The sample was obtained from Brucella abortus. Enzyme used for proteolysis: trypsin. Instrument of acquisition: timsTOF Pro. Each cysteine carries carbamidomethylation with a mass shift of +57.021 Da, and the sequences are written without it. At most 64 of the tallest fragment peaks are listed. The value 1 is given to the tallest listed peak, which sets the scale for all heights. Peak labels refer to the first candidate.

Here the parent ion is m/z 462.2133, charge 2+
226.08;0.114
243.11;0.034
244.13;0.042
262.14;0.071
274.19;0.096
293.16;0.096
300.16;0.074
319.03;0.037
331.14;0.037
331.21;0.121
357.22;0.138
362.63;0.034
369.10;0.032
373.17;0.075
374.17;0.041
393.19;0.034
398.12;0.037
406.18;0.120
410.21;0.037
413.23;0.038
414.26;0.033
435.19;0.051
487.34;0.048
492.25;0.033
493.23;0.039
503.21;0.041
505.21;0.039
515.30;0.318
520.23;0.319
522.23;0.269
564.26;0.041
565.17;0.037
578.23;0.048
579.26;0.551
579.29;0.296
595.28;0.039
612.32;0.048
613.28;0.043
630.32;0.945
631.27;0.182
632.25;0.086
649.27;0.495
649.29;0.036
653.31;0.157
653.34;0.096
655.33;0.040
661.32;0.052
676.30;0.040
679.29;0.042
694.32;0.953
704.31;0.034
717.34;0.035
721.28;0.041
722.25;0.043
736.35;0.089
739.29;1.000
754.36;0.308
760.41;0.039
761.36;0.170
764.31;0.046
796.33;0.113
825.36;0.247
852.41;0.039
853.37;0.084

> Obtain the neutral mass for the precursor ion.
With 1.00728 as the proton mass, (m/z − 1.00728) × 2 = 922.412 Da.

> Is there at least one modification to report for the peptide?
No.

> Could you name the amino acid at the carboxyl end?
Arginine [R].

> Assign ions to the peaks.
- 331.14: internal-ICG
- 435.19: y3
- 505.21: y4-NH3
- 522.23: y4
- 579.26: y5
- 721.28: y6-H2O
- 722.25: y6-NH3
- 739.29: y6

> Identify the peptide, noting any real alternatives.
AICGSMER
How sure: good
Runners-up: none

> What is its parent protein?
Threonine--tRNA ligase (thrS, Q57D65), residues 527 to 534.